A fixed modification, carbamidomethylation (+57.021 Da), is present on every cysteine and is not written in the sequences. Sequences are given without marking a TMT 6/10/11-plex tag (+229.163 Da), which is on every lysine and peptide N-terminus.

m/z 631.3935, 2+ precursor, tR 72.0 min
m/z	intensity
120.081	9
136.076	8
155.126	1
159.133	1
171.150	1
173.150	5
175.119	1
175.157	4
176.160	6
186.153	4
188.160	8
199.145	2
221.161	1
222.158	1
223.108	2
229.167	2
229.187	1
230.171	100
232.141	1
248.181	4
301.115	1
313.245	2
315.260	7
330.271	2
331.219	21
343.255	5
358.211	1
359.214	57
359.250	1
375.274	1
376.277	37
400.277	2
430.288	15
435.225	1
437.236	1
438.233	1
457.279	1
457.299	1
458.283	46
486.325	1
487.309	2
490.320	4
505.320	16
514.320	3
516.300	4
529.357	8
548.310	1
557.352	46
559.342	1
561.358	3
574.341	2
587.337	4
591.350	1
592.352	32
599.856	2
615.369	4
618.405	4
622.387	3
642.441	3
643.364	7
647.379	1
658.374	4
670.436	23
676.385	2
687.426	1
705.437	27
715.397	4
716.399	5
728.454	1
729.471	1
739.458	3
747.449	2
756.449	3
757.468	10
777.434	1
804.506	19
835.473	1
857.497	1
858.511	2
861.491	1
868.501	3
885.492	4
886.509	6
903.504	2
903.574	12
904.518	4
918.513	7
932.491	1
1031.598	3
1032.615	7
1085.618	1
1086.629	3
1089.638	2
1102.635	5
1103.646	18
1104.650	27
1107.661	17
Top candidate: EVVLSEK - 0.90
Mods: only the fixed ones | Formula: C51[13C]8H102N10[15N]2O17 | Theoretical neutral mass: 1260.7695 Da | Mass error: +2.3 ppm | Matched intensity: 66% | Cleavages seen: 6 of 6 | Measured neutral mass: 1260.772 Da | Residues whose order the peaks leave open: none
Marked peaks: [(230.171, "intact tag"), (359.214, "b1"), (557.352, "b3"), (458.283, "b2"), (376.277, "y1"), (592.352, "y3"), (705.437, "y4"), (670.436, "b4"), (331.219, "a1"), (804.506, "y5"), (505.320, "y2"), (430.288, "a2"), (903.574, "y6"), (757.468, "b5"), (529.357, "a3"), (886.509, "b6"), (642.441, "a4"), (739.458, "b5-H2O"), (868.501, "b6-H2O"), (622.387, "prec-H2O²⁺"), (858.511, "a6"), (487.309, "y2-H2O"), (574.341, "y3-H2O"), (199.145, "internal VV"), (729.471, "a5"), (687.426, "y4-H2O"), (359.250, "y1-NH3"), (171.150, "internal VV-CO")]
Probably mixed in: TGQAAGFSYTDANK [z=3] - y2 490.320, b3 516.300, y3 561.358, b4 587.337, b5 658.374, y4 676.385, b6 715.397, y5 777.434

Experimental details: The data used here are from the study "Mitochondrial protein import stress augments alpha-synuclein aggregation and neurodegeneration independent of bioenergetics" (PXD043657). Origin (species): Mus musculus. Experimental condition: material: spinal cord, Triton X-100 insoluble fraction; extract: 0.5% Triton X-100 insoluble fraction. Protease for the digest: trypsin. For these measurements the instrument was Orbitrap Fusion Lumos.